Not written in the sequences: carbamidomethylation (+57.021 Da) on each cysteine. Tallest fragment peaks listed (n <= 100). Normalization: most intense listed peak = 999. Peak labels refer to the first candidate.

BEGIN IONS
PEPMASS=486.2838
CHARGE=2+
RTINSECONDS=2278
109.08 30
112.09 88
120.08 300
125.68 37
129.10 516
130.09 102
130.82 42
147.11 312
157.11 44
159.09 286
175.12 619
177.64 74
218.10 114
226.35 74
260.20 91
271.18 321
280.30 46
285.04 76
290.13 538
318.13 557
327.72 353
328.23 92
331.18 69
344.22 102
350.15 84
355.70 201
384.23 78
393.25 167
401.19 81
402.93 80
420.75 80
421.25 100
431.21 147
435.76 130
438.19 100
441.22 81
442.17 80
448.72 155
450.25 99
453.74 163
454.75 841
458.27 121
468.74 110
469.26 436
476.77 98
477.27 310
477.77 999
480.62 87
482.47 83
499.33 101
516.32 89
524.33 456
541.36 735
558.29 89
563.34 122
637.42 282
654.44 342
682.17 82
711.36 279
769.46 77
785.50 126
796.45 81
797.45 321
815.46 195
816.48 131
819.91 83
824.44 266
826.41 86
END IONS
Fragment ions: 175.12 y1 +R, 541.36 y4 +PLR, 271.18 y4²⁺, 654.44 y5 +L, 327.72 y5²⁺, 393.25 y6²⁺ +M, 318.13 b2 +WM, 431.21 b3 +L, 797.45 b6 +PLR, 157.11 y1-H2O, 524.33 y4-NH3, 637.42 y5-NH3, 290.13 a2, 477.77 precursor-NH3²⁺, 112.09 imm. R-NH3, 159.09 imm. W
Best candidate: WMLPLRR
Posterior probability: 75%
Runners-up: another sequence or form (25%)
Observed mass: 970.553 Da

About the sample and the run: Experimental condition: run type: standard. Fragmentation technique: HCD. The sample consists of synthetic peptides.